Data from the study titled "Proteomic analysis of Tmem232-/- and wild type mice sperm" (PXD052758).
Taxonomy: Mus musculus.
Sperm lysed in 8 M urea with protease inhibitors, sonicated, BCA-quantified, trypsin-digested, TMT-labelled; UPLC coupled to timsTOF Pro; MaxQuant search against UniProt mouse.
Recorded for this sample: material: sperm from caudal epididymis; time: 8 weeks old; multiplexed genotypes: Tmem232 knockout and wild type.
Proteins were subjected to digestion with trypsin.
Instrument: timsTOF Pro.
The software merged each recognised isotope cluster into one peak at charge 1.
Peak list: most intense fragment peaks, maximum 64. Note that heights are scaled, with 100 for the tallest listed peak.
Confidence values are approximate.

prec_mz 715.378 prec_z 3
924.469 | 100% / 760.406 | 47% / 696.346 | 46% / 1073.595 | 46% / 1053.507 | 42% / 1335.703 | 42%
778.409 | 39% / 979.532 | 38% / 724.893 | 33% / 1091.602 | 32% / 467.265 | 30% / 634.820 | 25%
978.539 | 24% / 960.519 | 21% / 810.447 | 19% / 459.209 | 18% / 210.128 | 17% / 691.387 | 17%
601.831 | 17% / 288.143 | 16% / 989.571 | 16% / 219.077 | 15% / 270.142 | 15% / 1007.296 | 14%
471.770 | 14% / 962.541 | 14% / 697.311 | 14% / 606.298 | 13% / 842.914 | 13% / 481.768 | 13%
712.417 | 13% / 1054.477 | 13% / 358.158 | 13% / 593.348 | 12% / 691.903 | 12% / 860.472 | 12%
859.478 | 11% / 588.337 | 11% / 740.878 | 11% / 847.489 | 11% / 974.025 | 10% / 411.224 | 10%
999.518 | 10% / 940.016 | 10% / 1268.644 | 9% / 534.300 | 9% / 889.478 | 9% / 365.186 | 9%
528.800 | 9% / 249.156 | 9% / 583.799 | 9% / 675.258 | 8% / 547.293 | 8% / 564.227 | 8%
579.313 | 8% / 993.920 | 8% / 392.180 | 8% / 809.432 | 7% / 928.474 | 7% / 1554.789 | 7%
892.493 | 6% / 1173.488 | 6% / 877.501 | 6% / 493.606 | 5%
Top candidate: NVVHQLSVTLEDLYN[+0.9840]GITK
Confidence: highly likely
Lower-ranked matches: none close
Calculated mass: 2143.1161 Da; Backbone bonds with an ion: 9 of 18; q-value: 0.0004; Neutral mass: 2143.112 Da
Ions assigned:
924.469 | 100% y_8+ / 760.406 | 47% b_7-H2O+ / 696.346 | 46% y_6+ / 1073.595 | 46% b_10-H2O+ / 1053.507 | 42% y_9+ / 1335.703 | 42% b_12+
778.409 | 39% b_7+ / 979.532 | 38% ? / 724.893 | 33% b_13++ / 1091.602 | 32% b_10+ / 467.265 | 30% ? / 634.820 | 25% ?
978.539 | 24% b_9+ / 960.519 | 21% b_9-H2O+ / 810.447 | 19% ? / 459.209 | 18% internal TLED / 210.128 | 17% ? / 691.387 | 17% b_6+
601.831 | 17% b_11-H2O++ / 288.143 | 16% ? / 989.571 | 16% ? / 219.077 | 15% ? / 270.142 | 15% ? / 1007.296 | 14% ?
471.770 | 14% ? / 962.541 | 14% ? / 697.311 | 14% ? / 606.298 | 13% ? / 842.914 | 13% ? / 481.768 | 13% ?
712.417 | 13% ? / 1054.477 | 13% ? / 358.158 | 13% internal LED / 593.348 | 12% ? / 691.903 | 12% ? / 860.472 | 12% b_8-NH3+
859.478 | 11% b_8-H2O+ / 588.337 | 11% ? / 740.878 | 11% ? / 847.489 | 11% ? / 974.025 | 10% ? / 411.224 | 10% ?
999.518 | 10% b_18++ / 940.016 | 10% ? / 1268.644 | 9% ? / 534.300 | 9% ? / 889.478 | 9% ? / 365.186 | 9% ?
528.800 | 9% ? / 249.156 | 9% ? / 583.799 | 9% y_10++ / 675.258 | 8% ? / 547.293 | 8% ? / 564.227 | 8% ?
579.313 | 8% ? / 993.920 | 8% ? / 392.180 | 8% internal DLY / 809.432 | 7% y_7+ / 928.474 | 7% ? / 1554.789 | 7% ?
892.493 | 6% ? / 1173.488 | 6% ? / 877.501 | 6% b_8+ / 493.606 | 5% ?